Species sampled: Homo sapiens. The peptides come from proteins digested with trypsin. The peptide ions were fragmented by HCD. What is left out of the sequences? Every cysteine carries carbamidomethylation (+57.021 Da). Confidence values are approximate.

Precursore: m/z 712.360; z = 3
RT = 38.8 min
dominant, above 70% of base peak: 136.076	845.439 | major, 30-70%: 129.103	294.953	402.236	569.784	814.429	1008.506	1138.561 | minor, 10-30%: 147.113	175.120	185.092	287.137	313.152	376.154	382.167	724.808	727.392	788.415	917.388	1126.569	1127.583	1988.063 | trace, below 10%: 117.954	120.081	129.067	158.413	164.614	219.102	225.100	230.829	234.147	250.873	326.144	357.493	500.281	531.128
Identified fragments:
y1: 147.113
y4: 402.236
y8: 788.415
y9: 845.439
y10: 1008.506
b4: 500.281
b6: 727.392
b7: 814.429
b10: 1126.569
y1-18: 129.103
internal SP: 185.092
internal PSQ: 313.152
immonium Y: 136.076
Matches: {"IKEEQVSPSQYGGSELPSAK at M+1": "good"}
PTMs: none | Molecular formula: C92H148N24O34 | Explained intensity: 59% | Bonds covered: 8 of 19 | From protein: Zinc finger and BTB domain-containing protein 46 (ZBTB46, Q86UZ6) | Protein positions: 228-247 | Measured neutral mass: 2134.058 Da (M+1 peak)